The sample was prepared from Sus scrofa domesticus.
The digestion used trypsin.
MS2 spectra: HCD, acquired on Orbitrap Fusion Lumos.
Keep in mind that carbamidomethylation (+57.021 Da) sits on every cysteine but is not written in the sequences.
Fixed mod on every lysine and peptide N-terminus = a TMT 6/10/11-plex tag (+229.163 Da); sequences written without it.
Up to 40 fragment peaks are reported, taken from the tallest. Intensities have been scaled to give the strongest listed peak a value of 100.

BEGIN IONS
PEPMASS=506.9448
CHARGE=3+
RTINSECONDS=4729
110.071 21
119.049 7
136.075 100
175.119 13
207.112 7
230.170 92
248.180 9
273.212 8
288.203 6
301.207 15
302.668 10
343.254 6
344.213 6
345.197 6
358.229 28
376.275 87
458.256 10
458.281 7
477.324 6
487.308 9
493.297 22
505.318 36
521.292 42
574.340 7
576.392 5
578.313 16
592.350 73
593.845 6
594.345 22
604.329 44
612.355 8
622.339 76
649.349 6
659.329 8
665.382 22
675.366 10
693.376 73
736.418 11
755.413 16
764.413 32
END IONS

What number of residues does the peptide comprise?
Peptide length = 10 residues.

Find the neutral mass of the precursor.
1517.813 Da. Working: subtract the proton mass 1.00728 from the m/z, then multiply by 3.

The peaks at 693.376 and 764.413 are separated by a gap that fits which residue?
Gap of 71.037 observed, consistent with residue mass 71.037 for alanine (A).

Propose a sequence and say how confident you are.
#1 AGYTAAYSEK (0.99)

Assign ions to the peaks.
136.075 -> imm Y | 230.170 -> cleaved tag | 273.212 -> a1 | 301.207 -> b1 | 358.229 -> b2 | 376.275 -> y1 | 487.308 -> y2-H2O | 493.297 -> a3 | 505.318 -> y2 | 521.292 -> b3 | 574.340 -> y3-H2O | 592.350 -> y3 | 594.345 -> a4 | 604.329 -> b4-H2O | 622.339 -> b4 | 665.382 -> a5 | 675.366 -> b5-H2O | 693.376 -> b5 | 736.418 -> a6 | 755.413 -> y4 | 764.413 -> b6

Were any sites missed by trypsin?
Zero missed sites.